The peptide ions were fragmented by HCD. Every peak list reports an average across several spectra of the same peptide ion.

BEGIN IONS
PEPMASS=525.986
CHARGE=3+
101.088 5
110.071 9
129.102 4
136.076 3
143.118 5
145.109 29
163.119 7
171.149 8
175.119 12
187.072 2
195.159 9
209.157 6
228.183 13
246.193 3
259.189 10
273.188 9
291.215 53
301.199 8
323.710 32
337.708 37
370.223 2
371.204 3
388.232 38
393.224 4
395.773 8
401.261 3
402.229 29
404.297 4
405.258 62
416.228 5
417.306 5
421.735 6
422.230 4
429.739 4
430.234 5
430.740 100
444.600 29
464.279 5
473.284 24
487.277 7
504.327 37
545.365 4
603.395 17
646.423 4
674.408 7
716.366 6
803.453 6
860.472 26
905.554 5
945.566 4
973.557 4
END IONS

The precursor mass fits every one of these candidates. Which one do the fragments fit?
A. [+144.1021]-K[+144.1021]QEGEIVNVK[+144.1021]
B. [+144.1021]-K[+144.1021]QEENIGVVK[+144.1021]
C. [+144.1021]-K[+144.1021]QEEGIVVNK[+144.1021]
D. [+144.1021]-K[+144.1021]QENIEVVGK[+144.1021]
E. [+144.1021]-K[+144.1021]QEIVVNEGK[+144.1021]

Candidate C, [+144.1021]-K[+144.1021]QEEGIVVNK[+144.1021]. Matching the b and y ions to the spectrum gives 13 for A, 9 for B, 16 for C, 7 for D and 7 for E.

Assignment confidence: 99%
Assigned peaks: 291.215 y1 +K[+144.1021]; 405.258 y2 +N; 504.327 y3 +V; 603.395 y4 +V; 417.306 b1 +[+144.1021]-K[+144.1021]; 209.157 b1²⁺; 545.365 b2 +Q; 273.188 b2²⁺; 674.408 b3 +E; 337.708 b3²⁺; 803.453 b4 +E; 402.229 b4²⁺; 860.472 b5 +G; 430.740 b5²⁺; 973.557 b6 +I; 487.277 b6²⁺; 388.232 y2-NH3; 393.224 b4-H2O²⁺; 421.735 b5-H2O²⁺; 422.230 b5-NH3²⁺; 945.566 a6; 187.072 int EG; 145.109 whole tag